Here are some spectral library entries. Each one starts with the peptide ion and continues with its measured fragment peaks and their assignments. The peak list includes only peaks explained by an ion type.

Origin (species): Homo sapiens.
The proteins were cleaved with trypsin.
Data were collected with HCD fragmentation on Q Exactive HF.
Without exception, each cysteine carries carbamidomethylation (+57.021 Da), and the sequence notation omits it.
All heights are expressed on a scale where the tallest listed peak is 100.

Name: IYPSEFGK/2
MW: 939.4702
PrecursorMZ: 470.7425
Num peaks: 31
70.066 48 imm(P)
84.045 8 imm(E-H2O)
84.081 16 imm(K-NH3)
86.097 100 imm(L/I)
101.108 1 imm(K)
102.055 12 imm(E)
120.081 15 imm(F)
129.102 15 y1-H2O
130.086 5 y1-NH3
136.076 77 imm(Y)
147.113 9 y1
157.097 3 int(PS-CO)
167.082 3 int(PS-H2O)
185.092 6 int(PS)
186.124 2 y2-H2O
199.072 2 int(SE-H2O)
204.134 8 y2
217.082 2 int(SE)
249.160 38 a2
277.154 3 b2
296.124 5 int(PSE-H2O)
314.134 10 int(PSE)
332.668 13 y6++
351.202 12 y3
461.203 4 int(PSEF)
462.234 2 y4-H2O
480.245 4 y4
549.267 1 y5-H2O
567.277 10 y5
646.317 1 y6-H2O
664.329 21 y6
Estimated probability: 0.99